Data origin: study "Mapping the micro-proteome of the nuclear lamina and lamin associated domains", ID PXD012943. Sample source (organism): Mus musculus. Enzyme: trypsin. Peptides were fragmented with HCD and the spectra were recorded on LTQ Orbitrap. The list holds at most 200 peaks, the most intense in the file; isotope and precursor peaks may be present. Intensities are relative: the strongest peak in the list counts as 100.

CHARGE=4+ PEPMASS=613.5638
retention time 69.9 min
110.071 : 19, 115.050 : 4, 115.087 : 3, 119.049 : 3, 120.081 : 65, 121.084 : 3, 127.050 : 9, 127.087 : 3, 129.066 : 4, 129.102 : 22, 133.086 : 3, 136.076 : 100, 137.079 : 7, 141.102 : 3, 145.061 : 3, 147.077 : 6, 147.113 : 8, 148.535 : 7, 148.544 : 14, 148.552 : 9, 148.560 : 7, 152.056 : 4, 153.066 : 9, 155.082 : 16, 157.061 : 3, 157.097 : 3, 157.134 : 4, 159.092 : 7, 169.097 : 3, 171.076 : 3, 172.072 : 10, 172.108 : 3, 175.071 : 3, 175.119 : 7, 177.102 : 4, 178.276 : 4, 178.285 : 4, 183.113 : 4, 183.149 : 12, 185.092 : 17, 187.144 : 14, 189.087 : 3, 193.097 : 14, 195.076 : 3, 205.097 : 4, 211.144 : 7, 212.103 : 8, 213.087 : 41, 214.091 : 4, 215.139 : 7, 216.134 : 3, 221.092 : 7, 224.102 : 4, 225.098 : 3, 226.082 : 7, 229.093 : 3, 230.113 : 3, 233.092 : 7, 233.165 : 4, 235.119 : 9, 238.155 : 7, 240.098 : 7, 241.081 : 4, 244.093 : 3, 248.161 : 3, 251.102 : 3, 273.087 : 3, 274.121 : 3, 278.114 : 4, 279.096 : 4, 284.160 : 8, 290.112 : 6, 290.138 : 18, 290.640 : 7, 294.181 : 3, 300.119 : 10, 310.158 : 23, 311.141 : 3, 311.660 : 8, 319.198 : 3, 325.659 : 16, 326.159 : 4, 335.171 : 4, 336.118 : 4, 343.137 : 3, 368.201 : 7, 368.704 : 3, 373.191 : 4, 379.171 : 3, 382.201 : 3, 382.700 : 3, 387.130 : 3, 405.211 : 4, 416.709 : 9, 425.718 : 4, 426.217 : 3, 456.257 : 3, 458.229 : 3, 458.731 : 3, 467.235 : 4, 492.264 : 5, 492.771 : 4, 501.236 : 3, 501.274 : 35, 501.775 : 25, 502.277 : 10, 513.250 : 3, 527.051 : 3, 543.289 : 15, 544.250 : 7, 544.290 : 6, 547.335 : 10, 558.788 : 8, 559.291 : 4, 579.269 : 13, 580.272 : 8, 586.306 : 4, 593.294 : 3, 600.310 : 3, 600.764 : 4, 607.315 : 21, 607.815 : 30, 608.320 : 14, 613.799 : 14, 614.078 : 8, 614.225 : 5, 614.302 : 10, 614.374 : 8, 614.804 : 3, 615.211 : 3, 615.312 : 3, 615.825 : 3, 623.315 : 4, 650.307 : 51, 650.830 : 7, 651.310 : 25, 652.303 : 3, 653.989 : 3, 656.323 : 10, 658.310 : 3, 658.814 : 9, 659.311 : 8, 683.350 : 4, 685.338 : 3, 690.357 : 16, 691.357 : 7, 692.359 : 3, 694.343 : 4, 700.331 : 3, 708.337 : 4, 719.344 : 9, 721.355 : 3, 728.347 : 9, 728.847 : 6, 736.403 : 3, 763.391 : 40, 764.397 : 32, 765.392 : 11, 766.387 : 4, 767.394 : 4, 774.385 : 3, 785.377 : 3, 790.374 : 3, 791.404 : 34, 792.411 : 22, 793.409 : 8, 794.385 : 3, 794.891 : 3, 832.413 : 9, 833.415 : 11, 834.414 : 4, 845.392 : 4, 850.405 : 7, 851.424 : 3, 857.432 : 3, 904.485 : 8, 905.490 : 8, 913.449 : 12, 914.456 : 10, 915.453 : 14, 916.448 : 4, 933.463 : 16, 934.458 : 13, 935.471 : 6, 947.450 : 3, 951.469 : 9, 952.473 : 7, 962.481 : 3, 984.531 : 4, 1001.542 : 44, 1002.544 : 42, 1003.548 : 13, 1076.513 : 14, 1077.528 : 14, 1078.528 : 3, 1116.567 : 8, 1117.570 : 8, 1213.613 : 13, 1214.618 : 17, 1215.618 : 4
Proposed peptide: HSK(bio)ALSTLSSPDPLTFSHATK (strong)
Chemical formula: C108H171N29O34S | Calculated mass: 2450.2264 Da | Precursor error: -0.1 ppm | Matched intensity: 57% | Bond coverage: 19 of 20 | Taxon: Mus musculus | Precursor neutral mass: 2450.226 Da | Residues the ladder does not order: H1-S2
Fragment annotation:
immonium F 120.081
b4+ 650.307
y9+ 1001.542
y9+ isotope 1002.544
PD internal 213.087
b5+ 763.391
y9++ 501.274
y7+ 791.404
b5+ isotope 764.397
y11++ isotope 607.815
b4+ isotope 651.310
y9++ isotope 501.775
y1-H2O+ 129.102
y7+ isotope 792.411
y11++ 607.315
immonium H 110.071
b3++ 290.138
SP internal 185.092
y11+ isotope 1214.618
y6+ 690.357
b4++ 325.659
b7-H2O+ 933.463
y5+ 543.289
y11++ 2nd isotope 608.320
TL-CO internal 187.144
y11+ 1213.613
y9+ 2nd isotope 1003.548
b3+ 579.269
b7-H2O+ isotope 934.458
PL-CO internal 183.149
y9++ 2nd isotope 502.277
SPD internal 300.119
b6-H2O+ 832.413
b6-H2O++ 416.709
b7+ 951.469
y1+ 147.113
y10++ 558.788
y7+ 2nd isotope 793.409
y8+ 904.485
y10+ isotope 1117.570
y8+ isotope 905.490
y10+ 1116.567
b3+ isotope 580.272
PL internal 211.144
y12++ 650.830
TL internal 215.139
b7+ isotope 952.473
y6+ isotope 691.357
b3++ isotope 290.640
SS-CO internal 147.077
y5+ isotope 544.290
y9-H2O++ 492.264
b4++ isotope 326.159
y13++ 694.343
PD internal isotope 214.091
y11+ 2nd isotope 1215.618
b6++ 425.718
b7-H2O++ 467.235
y11+++ 405.211
b5-H2O++ 373.191
y10++ isotope 559.291
PLTFSH internal 683.350
SK(bio)A internal 513.250
immonium F isotope 121.084
b5++ 382.201
ST internal 189.087
ST-H2O internal 171.076
b13++ 774.385
SP-CO internal 157.097
SS internal 175.071
y2+ 248.161
b5++ isotope 382.700
K(bio)A internal 426.217
y3+ 319.198
y13-H2O++ 685.338
b2+ 225.098
y4+ 456.257
SS-H2O internal 157.061
y6+ 2nd isotope 692.359